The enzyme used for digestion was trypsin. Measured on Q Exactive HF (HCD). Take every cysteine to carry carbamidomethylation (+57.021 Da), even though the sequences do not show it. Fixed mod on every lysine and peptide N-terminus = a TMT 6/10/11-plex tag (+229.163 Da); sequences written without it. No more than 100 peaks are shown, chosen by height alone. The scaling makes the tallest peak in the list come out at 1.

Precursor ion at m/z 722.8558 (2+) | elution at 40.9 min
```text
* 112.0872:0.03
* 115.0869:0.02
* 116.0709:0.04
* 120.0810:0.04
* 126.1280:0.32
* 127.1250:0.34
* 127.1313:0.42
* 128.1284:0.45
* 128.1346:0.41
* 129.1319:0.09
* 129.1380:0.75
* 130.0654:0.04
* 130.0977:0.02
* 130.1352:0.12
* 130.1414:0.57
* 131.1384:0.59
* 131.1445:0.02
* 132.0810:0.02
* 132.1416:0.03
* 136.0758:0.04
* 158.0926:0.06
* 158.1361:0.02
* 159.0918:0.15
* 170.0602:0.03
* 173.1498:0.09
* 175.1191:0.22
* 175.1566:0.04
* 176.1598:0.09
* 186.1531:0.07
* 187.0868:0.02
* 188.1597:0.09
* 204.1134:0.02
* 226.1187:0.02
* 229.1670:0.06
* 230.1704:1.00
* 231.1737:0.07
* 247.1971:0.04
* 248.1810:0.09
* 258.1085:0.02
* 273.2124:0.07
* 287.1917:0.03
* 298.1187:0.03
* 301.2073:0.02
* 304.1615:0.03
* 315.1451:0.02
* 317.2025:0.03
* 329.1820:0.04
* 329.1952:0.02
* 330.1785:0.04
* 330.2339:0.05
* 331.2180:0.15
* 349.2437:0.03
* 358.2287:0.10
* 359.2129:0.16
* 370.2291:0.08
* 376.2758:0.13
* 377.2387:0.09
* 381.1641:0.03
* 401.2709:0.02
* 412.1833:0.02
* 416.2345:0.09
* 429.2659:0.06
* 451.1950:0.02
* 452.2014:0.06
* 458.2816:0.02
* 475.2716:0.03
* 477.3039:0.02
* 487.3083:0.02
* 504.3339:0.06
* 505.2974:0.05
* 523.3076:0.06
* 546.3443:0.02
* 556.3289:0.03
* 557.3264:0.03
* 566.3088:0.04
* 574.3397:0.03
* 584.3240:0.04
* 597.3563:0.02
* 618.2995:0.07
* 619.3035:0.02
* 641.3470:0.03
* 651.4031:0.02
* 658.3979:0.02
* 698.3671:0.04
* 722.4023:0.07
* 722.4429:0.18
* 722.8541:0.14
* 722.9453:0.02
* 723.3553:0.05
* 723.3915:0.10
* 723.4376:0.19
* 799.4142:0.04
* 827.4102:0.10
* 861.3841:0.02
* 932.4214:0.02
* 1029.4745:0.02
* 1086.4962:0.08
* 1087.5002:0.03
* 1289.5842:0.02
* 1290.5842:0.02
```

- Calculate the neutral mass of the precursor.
  First m/z − 1.00728, then × 2: 1443.697 Da.

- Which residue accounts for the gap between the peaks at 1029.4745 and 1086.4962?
  The spacing comes out at 57.0217. That corresponds to glycine (G), residue mass 57.0215.

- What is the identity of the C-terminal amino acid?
  The residue is arginine (R).

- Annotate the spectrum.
  175.1191 -> y1 +R; 304.1615 -> y2 +E; 618.2995 -> y4 +WQ; 861.3841 -> y7 +GGE; 932.4214 -> y8 +A; 1029.4745 -> y9 +P; 1086.4962 -> y10 +G; 359.2129 -> b1 +E; 416.2345 -> b2 +G; 584.3240 -> b4 +PA; 641.3470 -> b5 +G; 698.3671 -> b6 +G; 827.4102 -> b7 +E; 158.0926 -> y1-NH3; 566.3088 -> b4-H2O; 331.2180 -> a1; 556.3289 -> a4; 799.4142 -> a7; 722.8541 -> precursor++; 226.1187 -> int GPA; 412.1833 -> int PAGGE; 112.0872 -> Imm-R-NH3; 159.0918 -> Imm-W; 230.1704 -> intact tag; 126.1280 -> reporter; 127.1250 -> reporter; 127.1313 -> reporter; 128.1284 -> reporter; 128.1346 -> reporter; 129.1319 -> reporter; 129.1380 -> reporter; 130.1352 -> reporter; 130.1414 -> reporter; 131.1384 -> reporter; 131.1445 -> reporter; 132.1416 -> reporter isotope; 231.1737 -> intact tag isotope; 619.3035 -> y4 isotope; 723.3553 -> precursor++ isotope; 1087.5002 -> y10 isotope

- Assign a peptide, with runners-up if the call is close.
  EGPAGGEWQER
Probability: 99%

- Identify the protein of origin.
  leucine--tRNA ligase (EHUX00137_LOCUS42595, A0A7S3X1V1), residues 173 to 183; the same sequence is also encoded elsewhere (other genes: 4).

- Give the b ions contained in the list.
  b1, b2, b4, b5, b6 and b7.

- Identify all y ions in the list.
  y1, y2, y4, y7, y8, y9 and y10.

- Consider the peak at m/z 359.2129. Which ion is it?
  For m/z 359.2129, the assignment is b1: the first residue (E), charge 1+.